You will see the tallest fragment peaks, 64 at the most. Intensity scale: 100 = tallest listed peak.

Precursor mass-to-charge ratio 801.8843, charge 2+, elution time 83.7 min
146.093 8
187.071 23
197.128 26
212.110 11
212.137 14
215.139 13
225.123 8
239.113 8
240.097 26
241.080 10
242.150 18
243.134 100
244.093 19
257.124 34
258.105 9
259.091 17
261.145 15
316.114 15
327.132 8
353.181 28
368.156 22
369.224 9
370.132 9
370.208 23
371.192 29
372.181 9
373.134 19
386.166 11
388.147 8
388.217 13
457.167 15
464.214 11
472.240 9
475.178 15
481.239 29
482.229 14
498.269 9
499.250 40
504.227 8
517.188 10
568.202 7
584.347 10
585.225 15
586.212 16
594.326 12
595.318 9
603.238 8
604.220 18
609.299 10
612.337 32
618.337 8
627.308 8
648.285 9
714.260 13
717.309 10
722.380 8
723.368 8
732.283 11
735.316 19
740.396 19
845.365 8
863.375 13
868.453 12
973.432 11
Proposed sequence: LEQQLQGASGSGGEEL
ID confidence: fairly confident, 95%
Modified residues: none
Calculated mass: 1601.7533 Da
Precursor error: +0.5 ppm
Matched intensity: 67%
Backbone bonds with an ion: 9 of 15
Protein's organism: Chlamydomonas reinhardtii
Order taken from the database: L1-E2, G7-A8, G10-S11, G12-E14, E15-L16
Fragment assignments:
  187.07 int(GE)
  215.14 a2
  225.12 b2-H2O
  241.08 int(EE-H2O)
  242.15 int(QL)
  243.13 b2
  244.09 int(GGE)
  257.12 int(QQ)
  259.09 int(EE)
  261.15 y2
  316.11 int(GEE)
  353.18 b3-H2O
  368.16 int(EQQ-H2O)
  370.21 int(QQL)
  371.19 b3
  372.18 y3-H2O
  373.13 int(GGEE)
  386.17 int(EQQ)
  481.24 b4-H2O
  482.23 b4-NH3
  498.27 int(QQLQ)
  499.25 b4
  504.23 y5
  594.33 b5-H2O
  612.34 b5
  648.29 y7
  717.31 y8-H2O
  722.38 b6-H2O
  723.37 b6-NH3
  735.32 y8
  740.40 b6
  845.37 y10-H2O
  863.38 y10
  868.45 b8
  973.43 y11-H2O

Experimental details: The analysed material came from Chlamydomonas reinhardtii. Cell lysis, protein N-termini and lysines butyrylated with light (wild type) or heavy 13C4 (mutant) NHS-butyrate, 1:1 mixing, ArgC-like trypsin digestion, SCX N-terminal peptide enrichment, methionine oxidation; nanoLC C18, Q Exactive HF DDA top-8. Experimental condition: material: cells; extract: N-terminal peptides enriched by strong cation exchange; mix: wild type (light label) and metacaspase mutant (heavy label). Proteins were cut into peptides with trypsin. Spectra from Q Exactive HF, fragmentation method HCD.